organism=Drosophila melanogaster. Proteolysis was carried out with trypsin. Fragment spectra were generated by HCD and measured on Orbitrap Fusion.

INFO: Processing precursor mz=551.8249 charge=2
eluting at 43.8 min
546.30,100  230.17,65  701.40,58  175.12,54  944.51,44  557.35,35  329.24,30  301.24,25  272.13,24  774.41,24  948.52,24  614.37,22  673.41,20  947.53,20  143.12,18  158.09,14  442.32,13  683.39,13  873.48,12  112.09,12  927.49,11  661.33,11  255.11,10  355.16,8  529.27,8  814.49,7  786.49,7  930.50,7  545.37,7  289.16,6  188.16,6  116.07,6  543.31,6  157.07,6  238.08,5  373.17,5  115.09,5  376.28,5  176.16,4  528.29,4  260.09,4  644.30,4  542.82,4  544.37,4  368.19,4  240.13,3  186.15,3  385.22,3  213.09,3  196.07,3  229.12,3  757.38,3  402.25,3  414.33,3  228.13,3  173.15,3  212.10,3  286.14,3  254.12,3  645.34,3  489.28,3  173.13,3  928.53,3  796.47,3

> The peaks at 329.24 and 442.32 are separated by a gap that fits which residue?
With a residue mass of 113.08, leucine or isoleucine (L/I) matches the gap of 113.08.

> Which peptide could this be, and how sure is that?
[+229.1629]-VIDGSINR 99%

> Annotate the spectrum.
112.09 immonium R-NH3, 158.09 y1-NH3, 175.12 y1, 228.13 internal IN, 229.12 internal ID, 230.17 cleaved tag, 260.09 internal DGS, 272.13 y2-NH3, 286.14 internal IDG, 289.16 y2, 301.24 a1, 329.24 b1, 373.17 internal IDGS, 385.22 y3-NH3, 402.25 y3, 414.33 a2, 442.32 b2, 489.28 y4, 528.29 y5-H2O, 529.27 y5-NH3, 542.82 prec-H2O 2+, 543.31 prec-NH3 2+, 546.30 y5, 557.35 b3, 614.37 b4, 644.30 y6-NH3, 661.33 y6, 673.41 a5, 683.39 b5-H2O, 701.40 b5, 757.38 y7-NH3, 774.41 y7, 786.49 a6, 796.47 b6-H2O, 814.49 b6, 928.53 b7

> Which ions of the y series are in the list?
y1, y2, y3, y4, y5, y6 and y7.

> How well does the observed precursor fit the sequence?
The m/z should be 551.8245 in theory, so the error is +0.7 ppm.

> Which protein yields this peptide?
Apolipophorins (apolpp, Q9V496), residues 1540 to 1547.